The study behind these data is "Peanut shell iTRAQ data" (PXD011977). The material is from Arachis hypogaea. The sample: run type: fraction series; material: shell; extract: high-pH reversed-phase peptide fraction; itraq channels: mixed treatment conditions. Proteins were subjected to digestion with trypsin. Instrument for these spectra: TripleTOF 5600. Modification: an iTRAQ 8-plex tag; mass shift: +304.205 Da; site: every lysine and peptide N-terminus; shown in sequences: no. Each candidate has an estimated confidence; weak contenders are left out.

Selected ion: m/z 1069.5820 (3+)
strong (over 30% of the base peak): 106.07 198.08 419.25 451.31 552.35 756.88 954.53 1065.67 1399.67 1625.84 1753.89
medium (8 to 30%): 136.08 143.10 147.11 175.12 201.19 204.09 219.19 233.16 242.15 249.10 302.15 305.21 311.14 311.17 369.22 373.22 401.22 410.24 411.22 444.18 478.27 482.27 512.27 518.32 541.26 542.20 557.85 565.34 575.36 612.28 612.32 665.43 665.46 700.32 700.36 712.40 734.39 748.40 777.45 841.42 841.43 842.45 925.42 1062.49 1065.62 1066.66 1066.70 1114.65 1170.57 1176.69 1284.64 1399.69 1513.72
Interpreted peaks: 451.31 y1 +K, 665.46 y3 +IT, 1065.67 y7, 419.25 b1 +N, 518.32 b2 +V, 575.36 b3 +G, 712.40 b4 +H, 841.43 b5 +E, 954.53 b6 +I, 1284.64 b9 +SEN, 1399.67 b10 +D, 756.88 b11²⁺ +L, 1625.84 b12 +L, 1753.89 b13 +Q, 1176.69 y8-NH3, 512.27 b7-H2O²⁺, 302.15 int. PFG, 305.21 intact tag
What it could be:
1. NVGHEISENDLLQLFQPFGVITK | 0.99
Error: -11.1 ppm
Bonds covered: 14 of 22
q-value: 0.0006
Order not fixed by the main ion series: S7-N9, L14-Q16, P17-V20, I21-T22